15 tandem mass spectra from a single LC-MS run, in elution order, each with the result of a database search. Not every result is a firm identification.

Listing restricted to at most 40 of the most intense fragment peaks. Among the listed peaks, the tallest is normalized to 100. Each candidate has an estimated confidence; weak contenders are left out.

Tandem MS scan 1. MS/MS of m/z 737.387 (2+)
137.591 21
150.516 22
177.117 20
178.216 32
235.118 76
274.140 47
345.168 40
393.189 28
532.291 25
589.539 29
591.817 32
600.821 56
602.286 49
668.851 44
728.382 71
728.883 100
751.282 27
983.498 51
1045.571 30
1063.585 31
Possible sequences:
1. HPQKPAPHAVHPTG: probable, 85%
Matched intensity: 76%; Bond coverage: 5 of 13; Protein: Solute carrier family 66 member 2 (SLC66A2, Q8N2U9); Location: 254-267; Taxon: Homo sapiens
Explained peaks:
137.591 21 none
150.516 22 none
177.117 20 none
178.216 32 none
235.118 76 b2
274.140 47 y3
345.168 40 b3-18
393.189 28 y4-18
532.291 25 b10^2
589.539 29 none
591.817 32 b11-18^2
600.821 56 b11^2
602.286 49 none
668.851 44 y13^2
728.382 71 precursor-18^2
728.883 100 precursor-17^2
751.282 27 none
983.498 51 y10
1045.571 30 b10-18
1063.585 31 b10

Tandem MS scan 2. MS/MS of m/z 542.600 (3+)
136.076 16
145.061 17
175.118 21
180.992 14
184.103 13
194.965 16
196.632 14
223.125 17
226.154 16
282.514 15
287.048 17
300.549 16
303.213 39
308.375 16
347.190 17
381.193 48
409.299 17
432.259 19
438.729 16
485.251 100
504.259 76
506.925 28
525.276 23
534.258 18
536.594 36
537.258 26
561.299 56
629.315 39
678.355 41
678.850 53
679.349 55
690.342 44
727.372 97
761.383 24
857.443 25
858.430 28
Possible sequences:
1. DGPVRPQN(deam)AEEEKR: probable, 95%
Matched intensity: 66%; Bond coverage: 11 of 13; Protein: Zinc transporter SLC39A7 (SLC39A7, Q92504); Location: 298-311; Taxon: Homo sapiens
Explained peaks:
136.076 16 none
145.061 17 a2
175.118 21 y1
180.992 14 none
184.103 13 none
194.965 16 none
196.632 14 none
223.125 17 none
226.154 16 none
282.514 15 none
287.048 17 none
300.549 16 none
303.213 39 y2
308.375 16 none
347.190 17 none
381.193 48 y6^2
409.299 17 none
432.259 19 y3
438.729 16 none
485.251 100 y12^3
504.259 76 y13^3
506.925 28 none
525.276 23 b5
534.258 18 none
536.594 36 precursor-18^3
537.258 26 none
561.299 56 y4
629.315 39 y10^2
678.355 41 none
678.850 53 y11^2
679.349 55 y11^2+i
690.342 44 y5
727.372 97 y12^2
761.383 24 y6
857.443 25 none
858.430 28 none

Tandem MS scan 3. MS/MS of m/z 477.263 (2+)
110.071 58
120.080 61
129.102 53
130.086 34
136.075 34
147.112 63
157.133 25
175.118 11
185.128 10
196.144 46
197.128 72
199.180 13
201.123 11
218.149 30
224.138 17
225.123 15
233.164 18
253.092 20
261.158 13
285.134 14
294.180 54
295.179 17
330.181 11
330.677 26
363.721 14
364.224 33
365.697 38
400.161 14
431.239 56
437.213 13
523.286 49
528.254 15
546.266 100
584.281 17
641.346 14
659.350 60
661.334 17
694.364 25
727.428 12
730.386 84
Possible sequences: none found

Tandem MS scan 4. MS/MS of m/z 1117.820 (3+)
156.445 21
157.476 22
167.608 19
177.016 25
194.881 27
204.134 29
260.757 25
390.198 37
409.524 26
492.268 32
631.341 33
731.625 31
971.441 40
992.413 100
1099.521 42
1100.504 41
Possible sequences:
1. LGC(cam)QHHC(cam)VPTLDGPTC(cam)YC(cam)NSSFQLQADGK via the M+1 peak: possible, 60%
Explained peaks:
156.445 21 none
157.476 22 none
167.608 19 none
177.016 25 none
194.881 27 none
204.134 29 y2
260.757 25 none
390.198 37 y4
409.524 26 none
492.268 32 none
631.341 33 y6
731.625 31 none
971.441 40 none
992.413 100 b8
1099.521 42 none
1100.504 41 none

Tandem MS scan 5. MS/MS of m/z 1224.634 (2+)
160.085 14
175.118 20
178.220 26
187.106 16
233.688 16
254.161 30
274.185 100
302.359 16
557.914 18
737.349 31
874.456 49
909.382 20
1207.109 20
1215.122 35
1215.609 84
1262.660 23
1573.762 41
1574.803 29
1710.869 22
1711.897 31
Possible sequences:
1. RPEGPAEPMVVVPVDVEKEDVR via the M+1 peak: probable, 90%
Matched intensity: 61%; Bond coverage: 6 of 21; Protein: Protein-tyrosine kinase 2-beta (PTK2B, Q14289); Location: 18-39; Taxon: Homo sapiens
Explained peaks:
160.085 14 none
175.118 20 y1
178.220 26 none
187.106 16 none
233.688 16 none
254.161 30 b2
274.185 100 y2
302.359 16 none
557.914 18 none
737.349 31 b7
874.456 49 y7
909.382 20 none
1207.109 20 none
1215.122 35 precursor-18^2
1215.609 84 precursor-17^2
1262.660 23 b12
1573.762 41 none
1574.803 29 none
1710.869 22 y15
1711.897 31 none

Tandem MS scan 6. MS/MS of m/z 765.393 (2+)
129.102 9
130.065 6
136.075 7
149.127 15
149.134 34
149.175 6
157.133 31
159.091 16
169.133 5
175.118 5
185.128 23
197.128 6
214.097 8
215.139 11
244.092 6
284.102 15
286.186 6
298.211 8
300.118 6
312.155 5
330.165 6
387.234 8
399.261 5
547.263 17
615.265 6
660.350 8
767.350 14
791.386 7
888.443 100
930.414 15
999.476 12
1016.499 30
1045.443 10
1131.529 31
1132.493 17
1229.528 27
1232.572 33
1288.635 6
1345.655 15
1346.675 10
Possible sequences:
1. AILTDQPMIC(cam)TPR(me): likely, 65%
Explained peaks:
129.102 9 none
130.065 6 none
136.075 7 none
149.127 15 none
149.134 34 none
149.175 6 none
157.133 31 a2
159.091 16 none
169.133 5 none
175.118 5 none
185.128 23 b2
197.128 6 int LT-18
214.097 8 none
215.139 11 int LT
244.092 6 int DQ
284.102 15 none
286.186 6 y2
298.211 8 b3
300.118 6 none
312.155 5 int LTD-18
330.165 6 int LTD
387.234 8 y3
399.261 5 b4
547.263 17 y4
615.265 6 none
660.350 8 y5
767.350 14 none
791.386 7 y6
888.443 100 y7
930.414 15 none
999.476 12 y8-17
1016.499 30 y8
1045.443 10 none
1131.529 31 y9
1132.493 17 none
1229.528 27 none
1232.572 33 y10
1288.635 6 none
1345.655 15 y11
1346.675 10 none

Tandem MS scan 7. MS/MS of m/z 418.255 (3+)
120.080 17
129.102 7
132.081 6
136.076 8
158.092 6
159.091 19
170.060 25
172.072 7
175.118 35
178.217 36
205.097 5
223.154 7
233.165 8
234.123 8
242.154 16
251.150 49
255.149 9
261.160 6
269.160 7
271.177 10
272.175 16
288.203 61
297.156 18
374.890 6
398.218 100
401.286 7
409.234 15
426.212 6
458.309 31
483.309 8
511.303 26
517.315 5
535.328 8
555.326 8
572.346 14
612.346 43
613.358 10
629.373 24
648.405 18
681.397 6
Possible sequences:
1. LHFIIGNGILR: confident, 99%
Matched intensity: 65%; Bond coverage: 9 of 10; Protein: Unconventional myosin-VIIa (MYO7A, Q13402); Location: 1154-1164; Taxon: Homo sapiens
Explained peaks:
120.080 17 Imm-F
129.102 7 none
132.081 6 none
136.076 8 none
158.092 6 y1-17
159.091 19 none
170.060 25 none
172.072 7 int GN
175.118 35 y1
178.217 36 none
205.097 5 none
223.154 7 a2
233.165 8 int FI-28
234.123 8 none
242.154 16 none
251.150 49 b2
255.149 9 none
261.160 6 int FI
269.160 7 none
271.177 10 y2-17
272.175 16 none
288.203 61 y2
297.156 18 none
374.890 6 none
398.218 100 b3
401.286 7 y3
409.234 15 none
426.212 6 none
458.309 31 y4
483.309 8 a4
511.303 26 b4
517.315 5 none
535.328 8 none
555.326 8 y5-17
572.346 14 y5
612.346 43 y6-17
613.358 10 none
629.373 24 y6
648.405 18 none
681.397 6 none

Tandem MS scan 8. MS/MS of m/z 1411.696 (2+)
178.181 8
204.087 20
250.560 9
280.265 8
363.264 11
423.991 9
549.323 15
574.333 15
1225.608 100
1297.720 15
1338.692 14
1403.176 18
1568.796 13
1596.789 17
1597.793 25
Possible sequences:
1. LYGYYVSIINC(cam)HLPPHISNNYQR via the M+1 peak: possible, 60%
Explained peaks:
178.181 8 none
204.087 20 none
250.560 9 none
280.265 8 none
363.264 11 none
423.991 9 none
549.323 15 none
574.333 15 none
1225.608 100 y10
1297.720 15 none
1338.692 14 y11
1403.176 18 none
1568.796 13 a13
1596.789 17 b13
1597.793 25 b13+i

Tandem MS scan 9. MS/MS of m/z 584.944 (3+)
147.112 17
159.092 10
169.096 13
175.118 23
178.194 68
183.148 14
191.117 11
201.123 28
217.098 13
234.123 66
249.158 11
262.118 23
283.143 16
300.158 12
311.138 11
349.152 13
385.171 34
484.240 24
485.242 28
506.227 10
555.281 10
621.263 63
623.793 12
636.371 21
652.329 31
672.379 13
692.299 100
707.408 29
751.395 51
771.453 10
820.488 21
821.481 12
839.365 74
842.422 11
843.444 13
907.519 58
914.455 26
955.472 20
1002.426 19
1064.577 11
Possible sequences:
1. APVPTGEVYFADSFD(-h2o)R: possible, 50%
2. APVPTGEVYFADS(-h2o)FDR: unlikely, 30%
3. APVPTGEVYFAD(-h2o)SFDR: unlikely, 5%
These differ only in where the modification sits.
Protein: Calnexin (CANX, P27824); Location: 62-77; Taxon: Homo sapiens
Explained peaks for the leading candidate:
147.112 17 none
159.092 10 none
169.096 13 b2
175.118 23 y1
178.194 68 none
183.148 14 none
191.117 11 none
201.123 28 none
217.098 13 none
234.123 66 none
249.158 11 none
262.118 23 none
283.143 16 none
300.158 12 none
311.138 11 y5^2
349.152 13 none
385.171 34 int PTGE
484.240 24 int PTGEV
485.242 28 none
506.227 10 y4
555.281 10 none
621.263 63 y5
623.793 12 none
636.371 21 none
652.329 31 b7
672.379 13 none
692.299 100 y6
707.408 29 none
751.395 51 b8
771.453 10 none
820.488 21 none
821.481 12 none
839.365 74 y7
842.422 11 none
843.444 13 none
907.519 58 none
914.455 26 b9
955.472 20 none
1002.426 19 y8
1064.577 11 none

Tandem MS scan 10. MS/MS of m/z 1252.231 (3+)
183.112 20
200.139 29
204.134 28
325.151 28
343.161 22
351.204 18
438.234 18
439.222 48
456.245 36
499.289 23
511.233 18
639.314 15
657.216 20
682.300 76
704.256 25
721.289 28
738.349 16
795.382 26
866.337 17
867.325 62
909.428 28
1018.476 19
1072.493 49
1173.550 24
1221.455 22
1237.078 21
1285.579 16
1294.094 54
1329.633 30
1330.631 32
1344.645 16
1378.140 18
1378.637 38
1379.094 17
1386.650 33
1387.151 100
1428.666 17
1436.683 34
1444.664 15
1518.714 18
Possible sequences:
1. QVDLC(triox)NYVSVNGATAHPHIENDGTVYNIGNC(cam)FGK: possible, 40%
Explained peaks:
183.112 20 none
200.139 29 a2
204.134 28 y2
325.151 28 b3-18
343.161 22 b3
351.204 18 y3
438.234 18 b4-18
439.222 48 b4-17
456.245 36 b4
499.289 23 none
511.233 18 y4
639.314 15 none
657.216 20 none
682.300 76 y6
704.256 25 b6-17
721.289 28 b6
738.349 16 none
795.382 26 y7
866.337 17 b7-18
867.325 62 b7-17
909.428 28 y8
1018.476 19 none
1072.493 49 y9
1173.550 24 none
1221.455 22 none
1237.078 21 none
1285.579 16 none
1294.094 54 none
1329.633 30 y12
1330.631 32 y12+i
1344.645 16 none
1378.140 18 y26-17^2
1378.637 38 y26-17^2+i
1379.094 17 none
1386.650 33 y26^2
1387.151 100 y26^2+i
1428.666 17 none
1436.683 34 none
1444.664 15 y13
1518.714 18 none

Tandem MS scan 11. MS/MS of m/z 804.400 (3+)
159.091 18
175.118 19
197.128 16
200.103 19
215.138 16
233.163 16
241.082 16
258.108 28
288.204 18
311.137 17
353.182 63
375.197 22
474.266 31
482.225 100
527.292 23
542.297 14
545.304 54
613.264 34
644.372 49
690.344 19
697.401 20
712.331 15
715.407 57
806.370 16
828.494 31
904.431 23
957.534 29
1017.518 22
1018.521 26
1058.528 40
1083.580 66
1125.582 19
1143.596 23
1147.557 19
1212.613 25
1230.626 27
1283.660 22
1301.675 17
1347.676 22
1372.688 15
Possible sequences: no reliable match

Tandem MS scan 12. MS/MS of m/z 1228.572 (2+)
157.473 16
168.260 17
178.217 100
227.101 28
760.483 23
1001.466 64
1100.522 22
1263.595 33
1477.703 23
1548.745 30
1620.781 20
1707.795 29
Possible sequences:
1. VNPEYFSAADVYVPDEWEVAR: probable, 90%
Matched intensity: 49%; Bond coverage: 5 of 20; Protein: Insulin-like growth factor 1 receptor (IGF1R, P08069); Location: 976-996; Taxon: Homo sapiens
Explained peaks:
157.473 16 none
168.260 17 none
178.217 100 none
227.101 28 int PE
760.483 23 none
1001.466 64 y8
1100.522 22 y9
1263.595 33 y10
1477.703 23 y12
1548.745 30 y13
1620.781 20 none
1707.795 29 none

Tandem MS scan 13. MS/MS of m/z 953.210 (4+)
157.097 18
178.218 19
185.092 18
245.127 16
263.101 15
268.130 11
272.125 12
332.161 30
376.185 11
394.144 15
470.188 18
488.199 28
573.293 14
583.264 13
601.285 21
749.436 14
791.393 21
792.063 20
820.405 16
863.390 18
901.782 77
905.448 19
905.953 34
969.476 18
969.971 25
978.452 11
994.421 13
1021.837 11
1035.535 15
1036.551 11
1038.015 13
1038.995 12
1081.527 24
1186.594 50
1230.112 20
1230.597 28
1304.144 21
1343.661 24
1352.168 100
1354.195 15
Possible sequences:
1. SPSTDIFDMIPFSPISHQSSMPTRN(deam)GTQPPPVPSR: likely, 70%
2. SPSTDIFDMIPFSPISHQSSMPTRNGTQ(deam)PPPVPSR: unlikely, 20%
These differ only in where the modification sits.
Protein: PTB domain-containing engulfment adapter protein 1 (GULP1, Q9UBP9); Location: 211-245; Taxon: Homo sapiens
Explained peaks for the leading candidate:
157.097 18 a2
178.218 19 none
185.092 18 b2
245.127 16 y2-17
263.101 15 int FD
268.130 11 none
272.125 12 b3
332.161 30 int PFS
376.185 11 int DIF
394.144 15 int FDM
470.188 18 b5-18
488.199 28 b5
573.293 14 none
583.264 13 b6-18
601.285 21 b6
749.436 14 y7
791.393 21 y22^3
792.063 20 none
820.405 16 y23^3
863.390 18 b8
901.782 77 y25^3
905.448 19 y17^2
905.953 34 y17^2+i
969.476 18 y18^2
969.971 25 y18^2+i
978.452 11 b27^3
994.421 13 b9
1021.837 11 none
1035.535 15 none
1036.551 11 none
1038.015 13 y19^2
1038.995 12 none
1081.527 24 y20^2
1186.594 50 y22^2
1230.112 20 y23^2
1230.597 28 none
1304.144 21 none
1343.661 24 y25-17^2
1352.168 100 y25^2
1354.195 15 none

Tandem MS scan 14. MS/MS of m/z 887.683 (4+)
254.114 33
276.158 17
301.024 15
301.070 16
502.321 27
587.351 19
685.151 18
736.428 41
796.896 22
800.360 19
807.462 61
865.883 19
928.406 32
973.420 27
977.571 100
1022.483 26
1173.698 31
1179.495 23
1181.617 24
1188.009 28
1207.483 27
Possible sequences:
1. ESGYMHIQ(-nh3)C(cam)TKPDTVGSALNDSPVGLAAYILEK: unlikely, 20%
2. ESGYMHIQC(cam)TKPDTVGSALN(-nh3)DSPVGLAAYILEK: unlikely, 5%
These differ only in where the modification sits.
Explained peaks for the leading candidate:
254.114 33 none
276.158 17 y2
301.024 15 none
301.070 16 none
502.321 27 y4
587.351 19 y11^2
685.151 18 none
736.428 41 y6
796.896 22 none
800.360 19 none
807.462 61 y7
865.883 19 b15^2
928.406 32 none
973.420 27 b18^2
977.571 100 y9
1022.483 26 none
1173.698 31 y11
1179.495 23 b22-17^2
1181.617 24 none
1188.009 28 b22^2
1207.483 27 none

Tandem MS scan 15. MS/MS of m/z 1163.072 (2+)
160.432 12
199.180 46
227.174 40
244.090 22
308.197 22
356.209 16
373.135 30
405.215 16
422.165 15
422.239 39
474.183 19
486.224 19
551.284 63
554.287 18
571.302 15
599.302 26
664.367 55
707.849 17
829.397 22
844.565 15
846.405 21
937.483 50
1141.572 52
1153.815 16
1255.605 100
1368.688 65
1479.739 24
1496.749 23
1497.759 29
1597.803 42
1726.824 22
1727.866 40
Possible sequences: no reliable match

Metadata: Sample from Homo sapiens. Protease for the digest: trypsin. The instrument in this experiment was Orbitrap Fusion Lumos.